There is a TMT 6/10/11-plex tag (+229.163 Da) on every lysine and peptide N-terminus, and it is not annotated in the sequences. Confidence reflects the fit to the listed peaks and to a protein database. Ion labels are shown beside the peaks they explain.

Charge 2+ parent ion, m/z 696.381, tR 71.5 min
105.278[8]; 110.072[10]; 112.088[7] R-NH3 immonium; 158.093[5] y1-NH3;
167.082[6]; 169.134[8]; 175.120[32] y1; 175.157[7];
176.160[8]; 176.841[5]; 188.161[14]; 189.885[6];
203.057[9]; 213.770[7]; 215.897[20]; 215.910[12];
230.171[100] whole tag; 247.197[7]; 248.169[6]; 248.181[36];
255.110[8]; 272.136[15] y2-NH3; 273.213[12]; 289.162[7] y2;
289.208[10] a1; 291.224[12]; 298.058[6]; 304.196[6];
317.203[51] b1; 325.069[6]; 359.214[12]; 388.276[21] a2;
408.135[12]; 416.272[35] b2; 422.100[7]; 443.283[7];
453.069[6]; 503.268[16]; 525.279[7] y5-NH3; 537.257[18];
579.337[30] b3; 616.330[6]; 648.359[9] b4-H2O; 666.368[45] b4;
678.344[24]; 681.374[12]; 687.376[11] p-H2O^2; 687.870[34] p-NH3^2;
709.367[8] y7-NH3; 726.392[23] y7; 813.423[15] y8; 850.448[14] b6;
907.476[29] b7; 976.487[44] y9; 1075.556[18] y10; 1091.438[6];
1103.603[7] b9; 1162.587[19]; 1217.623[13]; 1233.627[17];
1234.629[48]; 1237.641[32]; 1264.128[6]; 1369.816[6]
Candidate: SVYSPSGPVNR [confident]
Modifications: only the fixed ones
Chemical formula: C58[13C]4H99N16[15N]O19
Intensity explained: 54%
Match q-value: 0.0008
From protein: E3 ubiquitin-protein ligase Topors (TOPORS, Q9NS56)
Specificity: one end was not made by the enzyme
Order not shown by the fragments: P5-S6, P8-V9

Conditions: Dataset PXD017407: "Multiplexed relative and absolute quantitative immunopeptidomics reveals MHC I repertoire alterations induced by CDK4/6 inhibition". Sampled organism(s): Homo sapiens. Conditions of this sample: strain: SK-MEL-28; material: cultured cells; extract: MHC class I immunoprecipitated peptides. Cleaved with trypsin. Data were collected with HCD fragmentation on Q Exactive HF.